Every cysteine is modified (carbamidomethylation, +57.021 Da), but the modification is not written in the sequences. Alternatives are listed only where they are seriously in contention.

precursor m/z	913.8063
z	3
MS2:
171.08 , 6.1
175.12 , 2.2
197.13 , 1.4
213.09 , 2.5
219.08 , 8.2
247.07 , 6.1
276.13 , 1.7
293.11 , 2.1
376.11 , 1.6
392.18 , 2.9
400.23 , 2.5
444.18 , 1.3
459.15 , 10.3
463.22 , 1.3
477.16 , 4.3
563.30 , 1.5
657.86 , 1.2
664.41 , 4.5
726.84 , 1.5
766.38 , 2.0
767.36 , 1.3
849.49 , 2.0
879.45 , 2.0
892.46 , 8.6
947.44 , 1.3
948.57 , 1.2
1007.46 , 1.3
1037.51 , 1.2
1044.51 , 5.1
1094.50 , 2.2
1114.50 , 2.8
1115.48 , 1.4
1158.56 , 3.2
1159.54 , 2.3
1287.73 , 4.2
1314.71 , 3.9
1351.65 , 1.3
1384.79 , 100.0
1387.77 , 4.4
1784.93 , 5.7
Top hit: DMETIGFAVYEVPPELVGQPAVHLK, 90%
Modifications: none; Elemental formula: C126H195N29O37S; Theoretical neutral mass: 2738.3989 Da; Mass error: -0.7 ppm; Explained intensity: 69%; Cleavages seen: 8 of 24; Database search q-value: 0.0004; Source protein: Calpain-1 catalytic subunit (CAPN1, P07384); Protein's organism: Homo sapiens; Observed mass: 2738.397 Da
Labelled peaks: {"VP internal": 197.13, "a2": 219.08, "b2": 247.07, "GFA internal": 276.13, "YE internal": 293.11, "b3": 376.11, "VYE internal": 392.18, "b4-H2O": 459.15, "AVYE internal": 463.22, "b4": 477.16, "y6": 664.41, "y8": 849.49, "y9": 948.57, "y12": 1287.73, "y13": 1384.79}

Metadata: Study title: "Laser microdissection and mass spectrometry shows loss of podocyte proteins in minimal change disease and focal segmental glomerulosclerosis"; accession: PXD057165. The sample comes from Homo sapiens. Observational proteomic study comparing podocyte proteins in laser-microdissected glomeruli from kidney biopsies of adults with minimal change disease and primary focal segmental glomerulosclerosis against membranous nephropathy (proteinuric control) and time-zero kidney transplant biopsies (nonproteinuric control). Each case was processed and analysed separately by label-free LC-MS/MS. Conditions of this sample: material: kidney glomeruli (laser-microdissected, FFPE biopsy); clinical group: control (time zero kidney transplant). Proteins were digested with trypsin. Instrument for these spectra: Q Exactive.